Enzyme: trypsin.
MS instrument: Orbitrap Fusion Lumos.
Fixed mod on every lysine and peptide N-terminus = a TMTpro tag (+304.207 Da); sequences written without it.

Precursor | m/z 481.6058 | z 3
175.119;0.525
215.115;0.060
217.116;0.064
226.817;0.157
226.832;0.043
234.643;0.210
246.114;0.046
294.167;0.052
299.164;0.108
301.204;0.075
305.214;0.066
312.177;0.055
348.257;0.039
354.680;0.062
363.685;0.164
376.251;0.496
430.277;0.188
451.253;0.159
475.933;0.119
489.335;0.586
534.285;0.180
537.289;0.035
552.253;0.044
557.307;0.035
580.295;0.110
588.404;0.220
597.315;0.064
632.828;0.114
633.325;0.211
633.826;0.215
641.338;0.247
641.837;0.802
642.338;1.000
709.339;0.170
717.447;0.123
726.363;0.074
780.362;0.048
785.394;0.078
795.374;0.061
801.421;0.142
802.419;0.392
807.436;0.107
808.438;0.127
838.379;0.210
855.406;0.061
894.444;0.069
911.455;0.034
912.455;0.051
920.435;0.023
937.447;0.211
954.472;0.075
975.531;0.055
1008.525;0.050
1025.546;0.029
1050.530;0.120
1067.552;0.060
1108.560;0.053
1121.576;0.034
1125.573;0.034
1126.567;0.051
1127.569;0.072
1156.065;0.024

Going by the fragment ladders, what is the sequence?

The precursor at m/z 481.6058 with charge 3+ has a neutral mass of 1441.796 Da.

The y series is read from the C-terminus and starts from water plus a proton (19.018):
y1 175.119: +156.101 = R
y? 597.315: +422.196 = an unresolved gap
y? 726.363: +129.048 = E
y? 855.406: +129.043 = E
y? 954.472: +99.066 = V
y? 1067.552: +113.080 = L/I
Interval from the last y ion to the full peptide (MH+): 375.25 = A with the terminal +304.21

Reading the b ions from the N-terminus, with a proton (1.007) as the start:
b1 376.251: +375.244 = A with the terminal +304.21
b2 489.335: +113.084 = L/I
b3 588.404: +99.069 = V
b4 717.447: +129.043 = E
b6 975.531: +258.084 = a mass that would fit E + E
Remainder from the last b ion to MH+ minus water: 449.26 = an unresolved gap

Joining the ladders at b 975.531 and y 597.315: 129.04 = E
Joining the ladders at b 975.531 and y 175.119: 293.16 = a gap that fits H + R (order open)

Together the steps give ALVEEE{293.16}R, with each open stretch written as its mass. L stands for leucine or isoleucine, which have the same mass.

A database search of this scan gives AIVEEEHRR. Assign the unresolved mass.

Gap 293.16 -> HR (293.160)
Whole peptide: calculated 1441.796 Da, measured 1441.796.

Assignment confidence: 99%
Ions assigned: {"175.119": "y1", "234.643": "y3^2", "597.315": "y4", "299.164": "y4^2", "726.363": "y5", "363.685": "y5^2", "855.406": "y6", "954.472": "y7", "1067.552": "y8", "534.285": "y8^2", "376.251": "b1", "489.335": "b2", "588.404": "b3", "717.447": "b4", "975.531": "b6", "451.253": "y3-NH3", "580.295": "y4-NH3", "709.339": "y5-NH3", "354.680": "y5-H2O^2", "838.379": "y6-NH3", "937.447": "y7-NH3", "1050.530": "y8-NH3", "348.257": "a1", "475.933": "parent-NH3^3", "294.167": "internal-HR", "552.253": "internal-EEHR", "305.214": "cleaved tag"}